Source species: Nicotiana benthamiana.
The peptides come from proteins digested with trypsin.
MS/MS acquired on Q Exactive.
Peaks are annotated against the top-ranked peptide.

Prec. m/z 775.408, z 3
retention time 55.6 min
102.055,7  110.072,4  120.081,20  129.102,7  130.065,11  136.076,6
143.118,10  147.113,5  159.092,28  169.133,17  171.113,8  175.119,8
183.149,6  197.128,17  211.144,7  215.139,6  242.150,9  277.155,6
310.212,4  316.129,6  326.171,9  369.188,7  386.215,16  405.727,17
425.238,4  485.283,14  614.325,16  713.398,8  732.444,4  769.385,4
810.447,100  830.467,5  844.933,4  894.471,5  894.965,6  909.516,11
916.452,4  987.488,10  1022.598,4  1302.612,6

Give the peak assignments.
102.055 (Imm-E); 120.081 (Imm-F); 143.118 (a2); 159.092 (Imm-W); 169.133 (internal VP-CO); 171.113 (b2); 175.119 (y1); 197.128 (internal VP); 242.150 (b3); 310.212 (internal IVP); 316.129 (internal WE); 326.171 (internal PVE); 369.188 (y4-NH3); 386.215 (y4); 405.727 (y8++); 425.238 (internal VPVE); 485.283 (y5); 614.325 (y6); 713.398 (y7); 769.385 (b9); 810.447 (y8); 909.516 (y9); 916.452 (b10); 987.488 (b11); 1022.598 (y10); 1302.612 (b13)

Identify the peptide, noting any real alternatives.
1) GIAAQEAGAFAWEIVPVEVPGGR, probability 99%